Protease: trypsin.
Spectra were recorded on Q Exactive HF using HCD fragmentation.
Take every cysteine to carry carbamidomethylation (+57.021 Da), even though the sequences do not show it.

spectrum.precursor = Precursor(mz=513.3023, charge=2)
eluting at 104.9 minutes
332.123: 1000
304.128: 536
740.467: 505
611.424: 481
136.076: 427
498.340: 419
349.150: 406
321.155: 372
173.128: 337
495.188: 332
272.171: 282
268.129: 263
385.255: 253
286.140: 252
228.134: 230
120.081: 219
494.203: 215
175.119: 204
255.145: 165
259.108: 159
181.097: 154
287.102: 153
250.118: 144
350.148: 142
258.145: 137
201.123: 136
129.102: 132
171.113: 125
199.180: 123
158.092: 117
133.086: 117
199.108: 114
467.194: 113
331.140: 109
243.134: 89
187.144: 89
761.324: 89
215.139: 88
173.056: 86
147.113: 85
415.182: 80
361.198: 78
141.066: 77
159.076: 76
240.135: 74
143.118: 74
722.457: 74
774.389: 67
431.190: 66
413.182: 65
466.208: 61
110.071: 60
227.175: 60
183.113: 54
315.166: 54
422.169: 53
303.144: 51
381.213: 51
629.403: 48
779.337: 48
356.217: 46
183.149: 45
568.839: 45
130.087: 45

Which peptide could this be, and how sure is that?
DGLELLLPR (0.99)

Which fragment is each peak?
158.092 y1-NH3, 173.056 b2, 175.119 y1, 255.145 y2-NH3, 258.145 a3, 268.129 b3-H2O, 272.171 y2, 286.140 b3, 356.217 LEL internal, 385.255 y3, 415.182 b4, 498.340 y4, 611.424 y5, 722.457 y6-H2O, 740.467 y6

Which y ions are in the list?
y1, y2, y3, y4, y5 and y6.